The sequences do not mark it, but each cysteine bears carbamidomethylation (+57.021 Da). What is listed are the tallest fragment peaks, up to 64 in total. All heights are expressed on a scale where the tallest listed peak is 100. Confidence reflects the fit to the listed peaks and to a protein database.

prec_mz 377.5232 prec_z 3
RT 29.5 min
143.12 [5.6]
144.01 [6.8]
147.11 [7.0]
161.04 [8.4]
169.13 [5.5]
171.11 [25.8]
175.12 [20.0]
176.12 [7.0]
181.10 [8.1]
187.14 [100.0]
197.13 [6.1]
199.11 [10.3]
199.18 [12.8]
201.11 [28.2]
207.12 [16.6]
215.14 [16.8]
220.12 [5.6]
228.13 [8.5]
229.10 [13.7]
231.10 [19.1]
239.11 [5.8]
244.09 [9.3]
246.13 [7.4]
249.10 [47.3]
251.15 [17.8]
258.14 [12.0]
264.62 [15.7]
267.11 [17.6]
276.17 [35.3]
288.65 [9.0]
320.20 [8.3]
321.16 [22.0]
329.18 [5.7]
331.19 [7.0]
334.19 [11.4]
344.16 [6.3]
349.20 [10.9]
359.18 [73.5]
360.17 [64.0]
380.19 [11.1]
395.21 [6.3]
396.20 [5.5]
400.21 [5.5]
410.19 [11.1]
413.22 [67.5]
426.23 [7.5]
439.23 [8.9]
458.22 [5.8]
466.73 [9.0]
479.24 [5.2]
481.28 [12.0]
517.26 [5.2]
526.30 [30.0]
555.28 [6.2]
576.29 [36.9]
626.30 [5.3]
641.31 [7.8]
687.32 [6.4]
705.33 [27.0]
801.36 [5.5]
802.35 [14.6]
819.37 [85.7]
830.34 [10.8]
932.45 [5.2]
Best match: PTLNEYHTR, very strong
Mods: none; Mass error: -3.4 ppm; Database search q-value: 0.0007; Organism: Mus musculus; Peptide ends: one end was not made by the enzyme; Order not fixed by the main ion series: none
Annotation: 175.12 = y1, 276.17 = y2, 413.22 = y3, 207.12 = y3++, 576.29 = y4, 288.65 = y4++, 705.33 = y5, 819.37 = y6, 410.19 = y6++, 932.45 = y7, 466.73 = y7++, 517.26 = y8++, 199.11 = b2, 426.23 = b4, 555.28 = b5, 395.21 = y3-H2O, 396.20 = y3-NH3, 687.32 = y5-H2O, 344.16 = y5-H2O++, 801.36 = y6-H2O, 802.35 = y6-NH3, 458.22 = y7-NH3++, 181.10 = b2-H2O, 171.11 = a2, 329.18 = int. TLN

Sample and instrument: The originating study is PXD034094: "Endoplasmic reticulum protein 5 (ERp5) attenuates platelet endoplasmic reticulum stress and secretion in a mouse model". Biological source: Mus musculus. Recorded for this sample: genotype: wild type; material: platelet releasate; treatment: thrombin 0.5 U/ml; time: 5 min; sex: male. For digestion, trypsin was used. The instrument in this experiment was Q Exactive HF; ions were fragmented by HCD.